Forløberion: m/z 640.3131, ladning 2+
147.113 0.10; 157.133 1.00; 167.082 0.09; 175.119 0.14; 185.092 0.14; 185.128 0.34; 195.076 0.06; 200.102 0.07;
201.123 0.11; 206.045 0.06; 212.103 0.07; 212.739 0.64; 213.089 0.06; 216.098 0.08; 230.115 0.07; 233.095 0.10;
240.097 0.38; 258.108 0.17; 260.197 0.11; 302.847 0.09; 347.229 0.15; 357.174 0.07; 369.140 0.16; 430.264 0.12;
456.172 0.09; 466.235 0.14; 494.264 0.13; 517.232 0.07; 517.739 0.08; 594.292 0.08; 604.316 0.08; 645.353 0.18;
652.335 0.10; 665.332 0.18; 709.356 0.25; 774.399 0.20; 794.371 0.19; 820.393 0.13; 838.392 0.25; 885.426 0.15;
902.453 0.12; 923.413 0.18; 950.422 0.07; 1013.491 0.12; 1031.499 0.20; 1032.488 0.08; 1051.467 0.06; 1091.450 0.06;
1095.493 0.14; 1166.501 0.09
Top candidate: AIEQESQM(ox)SLK
Estimated confidence: 0.99
Modified residues: oxidation on M8; Theoretical neutral mass: 1278.6126 Da; Intensity explained: 45%; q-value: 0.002; From protein: PMS1 protein homolog 1 (PMS1, P54277); Species: Homo sapiens
Peaks accounted for:
147.113  y1
157.133  a2
185.128  b2
260.197  y2
347.229  y3
430.264  y4-CH4SO
494.264  y4
604.316  y5-H2O
645.353  y6-CH4SO
709.356  y6
774.399  y7-CH4SO
820.393  y7-H2O
838.392  y7
902.453  y8-CH4SO
1031.499  y9-CH4SO
1095.493  y9

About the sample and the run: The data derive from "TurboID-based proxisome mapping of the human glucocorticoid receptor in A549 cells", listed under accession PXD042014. Sample organism: Homo sapiens. Experimental condition: strain: A549; material: cells; extract: streptavidin pull-down of biotinylated proteins. Peptides were produced with trypsin as the protease. Instrument: Q Exactive HF, HCD.